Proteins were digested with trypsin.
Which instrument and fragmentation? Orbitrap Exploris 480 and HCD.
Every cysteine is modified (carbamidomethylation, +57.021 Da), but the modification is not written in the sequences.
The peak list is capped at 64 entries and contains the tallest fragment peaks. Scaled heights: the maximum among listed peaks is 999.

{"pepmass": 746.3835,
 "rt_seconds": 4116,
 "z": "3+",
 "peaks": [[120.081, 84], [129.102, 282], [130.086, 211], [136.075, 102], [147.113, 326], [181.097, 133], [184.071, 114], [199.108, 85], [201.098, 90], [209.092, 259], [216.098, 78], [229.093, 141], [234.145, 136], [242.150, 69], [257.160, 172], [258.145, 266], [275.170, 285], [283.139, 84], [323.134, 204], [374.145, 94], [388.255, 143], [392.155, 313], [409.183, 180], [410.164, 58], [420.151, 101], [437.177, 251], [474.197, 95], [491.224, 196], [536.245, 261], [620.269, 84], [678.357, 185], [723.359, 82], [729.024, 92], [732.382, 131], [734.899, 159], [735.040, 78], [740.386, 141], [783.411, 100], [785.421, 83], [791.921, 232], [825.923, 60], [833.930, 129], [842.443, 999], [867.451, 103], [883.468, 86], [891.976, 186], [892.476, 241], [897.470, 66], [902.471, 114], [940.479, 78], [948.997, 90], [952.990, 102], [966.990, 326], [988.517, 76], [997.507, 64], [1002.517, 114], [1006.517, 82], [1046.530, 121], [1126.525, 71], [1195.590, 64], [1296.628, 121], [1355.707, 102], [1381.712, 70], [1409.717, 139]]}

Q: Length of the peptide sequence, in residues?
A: Residue count: 19.

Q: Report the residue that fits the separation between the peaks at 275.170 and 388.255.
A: gap=113.085; residue=leucine or isoleucine (L/I); residue mass=113.084

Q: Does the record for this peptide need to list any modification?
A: Negative.

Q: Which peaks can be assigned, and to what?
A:
147.113,y1
275.170,y2
388.255,y3
1355.707,y11
678.357,y11(2+)
734.899,y12(2+)
791.921,y13(2+)
842.443,y14(2+)
891.976,y15(2+)
948.997,y16(2+)
129.102,y1-H2O
130.086,y1-NH3
257.160,y2-H2O
258.145,y2-NH3
783.411,y13-NH3(2+)
833.930,y14-NH3(2+)
883.468,y15-NH3(2+)
940.479,y16-NH3(2+)
997.507,y17-NH3(2+)
209.092,b2-H2O
323.134,b3-H2O
437.177,b4-H2O
536.245,b5-H2O
199.108,a2
201.098,internal-NN-CO
216.098,internal-TN
229.093,internal-NN
242.150,internal-IQ
136.075,immonium Y
892.476,y15(2+)+i

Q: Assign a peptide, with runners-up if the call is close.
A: EPNNVTNLNSYRYNGLIQK, probability 99%

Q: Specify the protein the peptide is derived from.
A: Large ribosomal subunit protein eL28 (LOC113499812, A0A7E5W7E8), residues 30 to 48.

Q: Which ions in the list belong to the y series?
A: y1, y2, y3, y11, y12, y13, y14, y15 and y16.

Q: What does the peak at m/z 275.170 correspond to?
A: m/z 275.170: y2, the last 2 residues (QK), charge 1+.